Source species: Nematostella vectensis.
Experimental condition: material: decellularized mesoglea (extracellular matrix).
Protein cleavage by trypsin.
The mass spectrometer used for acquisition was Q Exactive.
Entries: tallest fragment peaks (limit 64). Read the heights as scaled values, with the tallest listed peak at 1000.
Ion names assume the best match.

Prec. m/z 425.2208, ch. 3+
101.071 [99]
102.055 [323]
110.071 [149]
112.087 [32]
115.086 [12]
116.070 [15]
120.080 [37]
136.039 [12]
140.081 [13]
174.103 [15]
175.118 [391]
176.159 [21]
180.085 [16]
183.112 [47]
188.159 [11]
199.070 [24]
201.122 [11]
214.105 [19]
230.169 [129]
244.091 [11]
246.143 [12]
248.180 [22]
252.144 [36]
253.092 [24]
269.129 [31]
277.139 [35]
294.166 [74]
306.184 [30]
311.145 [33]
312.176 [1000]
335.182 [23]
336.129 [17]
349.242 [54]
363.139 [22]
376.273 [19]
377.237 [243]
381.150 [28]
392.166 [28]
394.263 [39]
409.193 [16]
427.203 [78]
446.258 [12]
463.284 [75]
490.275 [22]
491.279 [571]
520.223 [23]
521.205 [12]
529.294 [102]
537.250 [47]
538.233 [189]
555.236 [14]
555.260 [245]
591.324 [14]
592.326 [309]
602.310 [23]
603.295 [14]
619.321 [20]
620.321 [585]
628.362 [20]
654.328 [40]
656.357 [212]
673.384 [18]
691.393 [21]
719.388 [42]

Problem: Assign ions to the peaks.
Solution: 175.118 y1 +R, 312.176 y2 +H, 427.203 y3 +D, 214.105 y3^2, 555.260 y4 +Q, 654.328 y5 +V, 377.237 b1 +(+229.16)-F, 491.279 b2 +N, 620.321 b3 +E, 719.388 b4 +V, 294.166 y2-H2O, 409.193 y3-H2O, 537.250 y4-H2O, 538.233 y4-NH3, 269.129 y4-H2O^2, 602.310 b3-H2O, 603.295 b3-NH3, 349.242 a1, 463.284 a2, 592.326 a3, 691.393 a4, 244.091 NE internal, 253.092 DH internal, 381.150 QDH internal, 101.071 Q immonium, 102.055 E immonium, 110.071 H immonium, 112.087 R-NH3 immonium, 120.080 F immonium, 230.169 intact tag

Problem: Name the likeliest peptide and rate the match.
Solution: (+229.16)-FNEVQDHR
Assignment confidence: very high
Not ruled out: none

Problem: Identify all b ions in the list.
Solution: b1, b2, b3 and b4.

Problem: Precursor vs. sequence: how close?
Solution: m/z (calc) = 425.2211; error = -0.6 ppm.

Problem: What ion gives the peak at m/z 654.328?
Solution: You are looking at y5 at m/z 654.328, which corresponds to the last 5 residues (VQDHR), charge 1+.

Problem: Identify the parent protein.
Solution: Multidrug resistance-associated protein 4-like (NEMVEDRAFT_v1g115547, A7SEN5), residues 926 to 933.